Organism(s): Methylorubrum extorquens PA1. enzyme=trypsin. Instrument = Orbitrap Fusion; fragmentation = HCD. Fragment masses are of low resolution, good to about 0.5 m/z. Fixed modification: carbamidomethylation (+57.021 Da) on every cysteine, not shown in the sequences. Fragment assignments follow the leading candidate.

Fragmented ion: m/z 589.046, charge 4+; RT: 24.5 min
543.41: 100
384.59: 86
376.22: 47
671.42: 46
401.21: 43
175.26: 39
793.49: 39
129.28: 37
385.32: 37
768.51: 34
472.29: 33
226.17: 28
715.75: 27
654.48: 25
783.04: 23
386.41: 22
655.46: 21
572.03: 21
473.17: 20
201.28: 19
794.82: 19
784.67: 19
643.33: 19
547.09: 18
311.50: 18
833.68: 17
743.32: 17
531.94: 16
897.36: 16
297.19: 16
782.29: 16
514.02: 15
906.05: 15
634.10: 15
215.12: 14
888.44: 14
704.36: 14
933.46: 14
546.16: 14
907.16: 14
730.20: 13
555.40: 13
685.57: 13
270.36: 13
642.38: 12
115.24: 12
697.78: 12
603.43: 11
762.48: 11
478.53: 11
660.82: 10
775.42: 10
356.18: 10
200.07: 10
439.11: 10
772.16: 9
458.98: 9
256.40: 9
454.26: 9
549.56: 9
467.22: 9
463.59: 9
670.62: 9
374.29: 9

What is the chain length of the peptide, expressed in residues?
Number of residues: 23.

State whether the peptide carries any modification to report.
No modifications to list.

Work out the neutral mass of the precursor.
That works out to 2352.155 Da: (m/z − 1.00728) × 4.

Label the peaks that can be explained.
  175.26 y1
  201.28 y3++
  374.29 b4
  401.21 y3
  454.26 b5-NH3 or y4-H2O
  472.29 y4
  543.41 y5
  671.42 y6 or b7
  685.57 b14++
  768.51 y7
  793.49 b16++
  906.05 b18++

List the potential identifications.
TKGSPSITDKPAGEDTPQAAPER
Conf.: firm
Alternative assignments: none close